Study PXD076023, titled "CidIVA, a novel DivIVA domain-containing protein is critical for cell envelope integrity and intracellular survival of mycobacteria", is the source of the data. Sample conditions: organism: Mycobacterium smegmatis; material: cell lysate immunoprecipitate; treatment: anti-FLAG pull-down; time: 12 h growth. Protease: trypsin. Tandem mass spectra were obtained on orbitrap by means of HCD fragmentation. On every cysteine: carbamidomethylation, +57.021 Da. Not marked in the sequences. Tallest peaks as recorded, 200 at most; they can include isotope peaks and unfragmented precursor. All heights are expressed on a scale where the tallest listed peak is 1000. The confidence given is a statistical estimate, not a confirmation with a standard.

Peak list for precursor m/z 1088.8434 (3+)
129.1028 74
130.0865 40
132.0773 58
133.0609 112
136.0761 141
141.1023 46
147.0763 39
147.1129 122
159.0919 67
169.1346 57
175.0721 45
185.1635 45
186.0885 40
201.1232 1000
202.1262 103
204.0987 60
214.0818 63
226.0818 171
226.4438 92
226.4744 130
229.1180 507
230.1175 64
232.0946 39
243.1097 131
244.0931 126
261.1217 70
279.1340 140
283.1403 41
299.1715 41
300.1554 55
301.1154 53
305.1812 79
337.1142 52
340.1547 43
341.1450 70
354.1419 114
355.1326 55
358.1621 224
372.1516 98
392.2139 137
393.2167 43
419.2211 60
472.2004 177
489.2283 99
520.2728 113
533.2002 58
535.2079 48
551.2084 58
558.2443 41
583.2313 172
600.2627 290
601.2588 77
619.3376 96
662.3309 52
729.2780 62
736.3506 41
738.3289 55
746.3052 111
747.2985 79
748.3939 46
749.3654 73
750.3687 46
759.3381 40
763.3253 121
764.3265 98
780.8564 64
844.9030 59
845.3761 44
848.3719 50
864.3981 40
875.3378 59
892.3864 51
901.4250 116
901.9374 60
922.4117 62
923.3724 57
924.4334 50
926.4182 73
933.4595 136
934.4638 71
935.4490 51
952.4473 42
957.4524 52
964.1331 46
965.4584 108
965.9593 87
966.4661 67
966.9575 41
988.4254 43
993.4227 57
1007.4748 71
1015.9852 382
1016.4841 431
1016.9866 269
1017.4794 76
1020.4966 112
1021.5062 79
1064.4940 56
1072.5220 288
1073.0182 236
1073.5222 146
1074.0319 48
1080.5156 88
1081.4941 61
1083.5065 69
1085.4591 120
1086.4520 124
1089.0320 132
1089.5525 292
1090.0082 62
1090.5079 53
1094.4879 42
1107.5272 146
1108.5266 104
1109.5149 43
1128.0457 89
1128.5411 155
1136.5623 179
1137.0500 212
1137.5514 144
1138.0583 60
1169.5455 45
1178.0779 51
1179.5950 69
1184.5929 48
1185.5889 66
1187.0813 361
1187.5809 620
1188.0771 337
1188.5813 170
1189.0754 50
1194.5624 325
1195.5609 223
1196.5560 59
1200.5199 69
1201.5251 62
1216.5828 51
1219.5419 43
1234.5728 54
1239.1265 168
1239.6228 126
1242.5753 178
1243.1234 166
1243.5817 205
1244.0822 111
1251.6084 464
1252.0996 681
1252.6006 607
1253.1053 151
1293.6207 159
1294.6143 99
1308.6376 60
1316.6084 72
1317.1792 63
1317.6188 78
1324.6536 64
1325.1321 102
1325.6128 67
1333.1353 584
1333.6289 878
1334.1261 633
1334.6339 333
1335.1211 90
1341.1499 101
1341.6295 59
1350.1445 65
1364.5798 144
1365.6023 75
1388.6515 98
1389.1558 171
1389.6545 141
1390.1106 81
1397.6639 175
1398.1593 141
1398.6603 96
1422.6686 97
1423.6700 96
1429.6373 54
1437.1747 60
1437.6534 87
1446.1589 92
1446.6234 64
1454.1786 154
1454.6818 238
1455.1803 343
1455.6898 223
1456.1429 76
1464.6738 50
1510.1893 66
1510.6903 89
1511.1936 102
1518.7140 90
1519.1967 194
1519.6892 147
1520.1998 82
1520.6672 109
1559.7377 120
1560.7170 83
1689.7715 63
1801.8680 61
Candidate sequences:
  DIENQYETQITQIEHEVSSSGQEVQSSAK, very high
Modifications: none; Monoisotopic mass: 3263.5066 Da; Share of listed intensity explained: 68%; Neutral mass: 3263.508 Da; Residues whose order the peaks leave open: D1-I2, G21-Q22, S27-A28
Identified fragments:
m/z 201.1232: a2
m/z 1333.6289: y24^2 iso1
m/z 1252.0996: y23^2 iso1
m/z 1334.1261: y24^2 iso2
m/z 1187.5809: y22^2 iso1
m/z 1252.6006: y23^2 iso2
m/z 1333.1353: y24^2
m/z 229.1180: b2
m/z 1251.6084: y23^2
m/z 1016.4841: y19^2 iso1
m/z 1015.9852: y19^2
m/z 1187.0813: y22^2
m/z 1455.1803: y26^2 iso2
m/z 1188.0771: y22^2 iso2
m/z 1334.6339: y24^2 iso3
m/z 1194.5624: y12
m/z 600.2627: b5
m/z 1072.5220: y20^2
m/z 1016.9866: y19^2 iso2
m/z 1454.6818: y26^2 iso1
m/z 1073.0182: y20^2 iso1
m/z 358.1621: b3
m/z 1455.6898: y26^2 iso3
m/z 1195.5609: y12 iso1
m/z 1136.5623: y21^2
m/z 1242.5753: y23-H2O^2
m/z 472.2004: b4
m/z 583.2313: b5-NH3
m/z 1389.1558: y25-NH3^2 iso1
m/z 226.0818: EN-H2O internal
m/z 1188.5813: y22^2 iso3
m/z 1293.6207: y13
m/z 1128.5411: y21-NH3^2 iso1
m/z 1454.1786: y26^2
m/z 1253.1053: y23^2 iso3
m/z 1073.5222: y20^2 iso2
m/z 1107.5272: y11
m/z 136.0761: imm Y
m/z 1389.6545: y25-NH3^2 iso2
m/z 392.2139: y4
m/z 933.4595: y9
m/z 243.1097: NQ internal
m/z 244.0931: EN internal
m/z 147.1129: y1
m/z 763.3253: b6
m/z 1559.7377: y15
m/z 901.4250: y17^2
m/z 354.1419: ENQ-H2O internal
m/z 520.2728: y5
m/z 1020.4966: y10
m/z 746.3052: b6-NH3
m/z 965.4584: y18^2
m/z 1108.5266: y11 iso1
m/z 202.1262: a2 iso1
m/z 1511.1936: y27-NH3^2 iso2
m/z 1294.6143: y13 iso1
m/z 372.1516: ENQ internal
m/z 764.3265: b6 iso1
m/z 1388.6515: y25-NH3^2
m/z 1422.6686: y14
m/z 619.3376: y6
m/z 1423.6700: y14 iso1
m/z 1518.7140: y27^2
m/z 1510.6903: y27-NH3^2 iso1
m/z 1128.0457: y21-NH3^2
m/z 965.9593: y18^2 iso1
m/z 1021.5062: y10 iso1
m/z 305.1812: y3
m/z 1317.6188: b11-H2O
m/z 1017.4794: y19^2 iso3
m/z 129.1028: y1-H2O
m/z 934.4638: y9 iso1
m/z 1007.4748: y19-NH3^2
m/z 966.4661: y18^2 iso2
m/z 1510.1893: y27-NH3^2
m/z 1446.6234: b12-NH3
m/z 214.0818: SSG-H2O internal
m/z 1801.8680: y17
m/z 1437.1747: b25^2
m/z 844.9030: y16^2
m/z 875.3378: b7-NH3
m/z 1196.5560: y12 iso2
m/z 993.4227: b8
m/z 1234.5728: b10
m/z 1178.0779: y22-H2O^2
m/z 892.3864: b7
m/z 1074.0319: y20^2 iso3
m/z 748.3939: y7
m/z 175.0721: SS internal
m/z 340.1547: b3-H2O
m/z 393.2167: y4 iso1
m/z 130.0865: y1-NH3
m/z 186.0885: GQ internal
m/z 232.0946: SSG internal
m/z 147.0763: SS-CO internal